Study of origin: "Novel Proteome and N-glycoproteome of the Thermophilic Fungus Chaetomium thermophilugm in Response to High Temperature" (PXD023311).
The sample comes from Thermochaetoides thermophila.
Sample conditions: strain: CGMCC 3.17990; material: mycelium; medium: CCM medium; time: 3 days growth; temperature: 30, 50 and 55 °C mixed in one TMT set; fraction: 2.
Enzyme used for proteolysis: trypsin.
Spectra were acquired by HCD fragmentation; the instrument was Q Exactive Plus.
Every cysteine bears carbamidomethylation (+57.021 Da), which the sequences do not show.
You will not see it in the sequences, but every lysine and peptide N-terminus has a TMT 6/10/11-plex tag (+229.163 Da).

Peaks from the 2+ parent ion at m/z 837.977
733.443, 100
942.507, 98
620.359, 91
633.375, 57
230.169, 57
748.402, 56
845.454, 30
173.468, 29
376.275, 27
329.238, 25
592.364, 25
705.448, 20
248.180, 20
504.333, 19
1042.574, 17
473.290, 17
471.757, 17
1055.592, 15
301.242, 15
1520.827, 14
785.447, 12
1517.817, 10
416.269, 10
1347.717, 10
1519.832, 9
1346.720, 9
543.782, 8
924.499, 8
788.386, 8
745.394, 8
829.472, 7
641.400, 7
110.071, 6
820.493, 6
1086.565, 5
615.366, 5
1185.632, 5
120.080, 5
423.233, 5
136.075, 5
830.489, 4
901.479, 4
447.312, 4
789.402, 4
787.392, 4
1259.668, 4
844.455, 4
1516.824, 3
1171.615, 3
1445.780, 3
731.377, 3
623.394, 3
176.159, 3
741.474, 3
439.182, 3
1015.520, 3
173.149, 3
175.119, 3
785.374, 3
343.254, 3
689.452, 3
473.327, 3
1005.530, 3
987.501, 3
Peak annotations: Imm-F at 120.080 | cleaved tag at 230.169 | a1 at 301.242 | b1 at 329.238 | y1 at 376.275 | b2 at 416.269 | y6++ at 423.233 | int(PPN(+0.98)E) at 439.182 | y2 at 447.312 | y7++ at 471.757 | b3 at 473.290 | y3 at 504.333 | a4 at 592.364 | y4-H2O at 615.366 | b4 at 620.359 | y4 at 633.375 | a5 at 705.448 | y5-NH3 at 731.377 | b5 at 733.443 | y5 at 748.402 | b6 at 830.489 | y6 at 845.454 | y7-H2O at 924.499 | y7 at 942.507 | b8 at 1042.574 | y8 at 1055.592 | b9 at 1171.615 | y9-NH3 at 1185.632 | y10 at 1259.668 | y11 at 1346.720 | y11 isotope at 1347.717
First choice: VSGFLPPN(+0.98)EGAK
Conf.: 0.99
Modifications: deamidation on N8 | Formula: C71[13C]8H125N15[15N]2O22 | Intensity explained: 78% | Cleavages seen: 11 of 11 | Measured neutral mass: 1673.939 Da | Order not fixed by the main ion series: none